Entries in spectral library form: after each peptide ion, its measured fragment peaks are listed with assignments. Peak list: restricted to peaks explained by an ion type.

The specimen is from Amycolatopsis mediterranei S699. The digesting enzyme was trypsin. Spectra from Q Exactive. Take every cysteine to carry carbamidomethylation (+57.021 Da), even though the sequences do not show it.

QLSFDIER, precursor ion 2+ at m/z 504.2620
84.04	16	imm. E-H2O
86.10	63	imm. L/I
88.04	7	imm. D
101.07	11	a1
102.06	3	imm. E
120.08	47	imm. F
158.09	6	y1-NH3
175.12	42	y1
201.12	5	int(LS)
207.11	26	int(SF-CO)
214.15	35	a2
224.14	20	b2-H2O
225.12	8	b2-NH3
235.11	35	int(SF)
242.15	7	b2
263.10	15	int(FD)
287.13	5	y2-NH3
304.16	17	y2
311.17	5	b3-H2O
312.15	10	b3-NH3
350.13	11	int(SFD)
376.19	3	int(FDI)
417.25	42	y3
495.26	54	prec-H2O^2+
532.27	70	y4
573.26	8	b5-H2O
679.34	28	y5
766.37	100	y6
879.46	9	y7
Confidence in the match: confident

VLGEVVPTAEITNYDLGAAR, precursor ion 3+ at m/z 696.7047
175.12	32	y1
185.16	100	a2
197.13	16	int(VP)
213.16	34	b2
216.10	17	int(TN)
286.14	26	int(GEV)
374.21	33	y4
487.30	89	y5
498.29	31	b5
597.36	17	b6
602.32	32	y6
765.38	68	y7
879.43	64	y8
980.47	92	y9
Confidence in the match: confident

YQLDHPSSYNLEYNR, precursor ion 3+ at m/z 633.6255
136.08	100	imm. Y
158.09	2	y1-NH3
175.12	11	y1
235.12	3	int(HP)
242.15	2	int(QL)
253.09	7	int(DH)
275.10	5	b2-NH3
289.16	3	y2
292.13	17	b2
366.18	15	int(LDH)
452.23	22	y3
581.27	30	y4
621.79	3	y10^2+
657.30	3	b5
681.82	3	y11-NH3^2+
690.32	3	y11^2+
694.35	18	y5
804.37	10	y13^2+
808.39	16	y6
859.89	11	y14-NH3^2+
910.42	3	b8-H2O
1058.49	3	y8
1145.51	3	y9
1205.51	4	b10
1225.55	4	y10-NH3
1242.58	27	y10
Confidence in the match: confident

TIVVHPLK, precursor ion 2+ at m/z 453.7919
70.07	11	imm. P
72.08	10	imm. V
74.06	5	a1
84.08	11	imm. K-NH3
86.10	23	imm. L/I
110.07	21	imm. H
129.10	12	y1-H2O
130.09	11	y1-NH3
147.11	20	y1
183.15	4	int(PL-CO)
185.16	3	int(IV-CO)
187.14	100	a2
211.14	5	int(PL)
213.16	2	int(IV)
215.14	20	b2
260.20	5	y2
314.21	3	b3
336.20	22	int(VVH)
339.24	2	y3-H2O
346.72	2	y6^2+
357.25	38	y3
476.29	7	y4-H2O
494.31	8	y4
593.38	7	y5
692.44	27	y6
Confidence in the match: confident

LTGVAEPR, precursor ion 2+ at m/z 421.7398
70.07	44	imm. P
72.08	20	imm. V
74.06	21	imm. T
84.04	5	imm. E-H2O
86.10	100	imm. L/I
102.05	4	imm. E
112.09	2	imm. R-NH3
129.10	25	int(GV-CO)
143.12	2	int(VA-CO)
157.10	2	int(GV)
158.09	4	y1-NH3
159.08	5	int(TG)
171.11	4	int(VA)
175.12	19	y1
187.14	26	a2
197.13	13	b2-H2O
215.14	15	b2
254.15	7	b3-H2O
255.15	8	y2-NH3
272.17	28	y2
401.21	2	y3
472.25	22	y4
628.34	46	y6
729.39	15	y7
Confidence in the match: confident

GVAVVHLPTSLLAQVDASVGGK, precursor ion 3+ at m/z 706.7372
157.10	11	b2
185.13	12	int(LA)
200.10	15	int(AQ)
261.16	45	y3
360.22	13	y4
447.25	15	y5
518.29	39	y6
537.82	12	b11^2+
633.32	97	y7
676.41	69	b7
732.38	100	y8
843.42	19	y9-NH3
860.44	57	y9
931.48	95	y10
943.54	12	b10-H2O
961.54	18	b10
1044.58	18	y11
1056.61	18	b11-H2O
1074.62	56	b11
Confidence in the match: confident